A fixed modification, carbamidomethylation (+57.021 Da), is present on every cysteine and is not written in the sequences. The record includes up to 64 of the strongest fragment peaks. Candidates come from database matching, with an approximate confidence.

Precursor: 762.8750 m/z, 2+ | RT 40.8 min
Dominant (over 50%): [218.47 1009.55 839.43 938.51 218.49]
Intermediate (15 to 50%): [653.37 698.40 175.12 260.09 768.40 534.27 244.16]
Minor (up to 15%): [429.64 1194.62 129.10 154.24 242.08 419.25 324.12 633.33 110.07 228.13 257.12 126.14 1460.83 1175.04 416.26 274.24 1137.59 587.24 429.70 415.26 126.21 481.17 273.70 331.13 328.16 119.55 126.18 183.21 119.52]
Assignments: y(9)+ (1009.55), y(7)+ (839.43), y(8)+ (938.51), y(5)+ (653.37), y(1)+ (175.12), b(3)+ (260.09), y(6)+ (768.40), y(11)+ (1194.62), b(3)-H2O+ (242.08), y(12)++ (633.33), imm. H (110.07), AGQ internal (257.12), b(7)+ (587.24), b(4)+ (331.13)
Potential peptides:
  GSDAGQAVADHELVR: confident, 99%
Molecular formula: C62H101N21O24; Calculated mass: 1523.7328 Da; Matched intensity: 49%; Bond coverage: 8 of 14; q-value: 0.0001; Measured neutral mass: 1523.735 Da; Stretches of unproven order: G1-D3, G5-Q6, H11-V14

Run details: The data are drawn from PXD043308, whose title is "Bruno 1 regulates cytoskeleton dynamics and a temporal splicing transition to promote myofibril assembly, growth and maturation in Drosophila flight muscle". Species sampled: Drosophila melanogaster. Enzymatic digestion was performed using trypsin. The mass spectrometer used was Q Exactive HF, with HCD as the fragmentation method.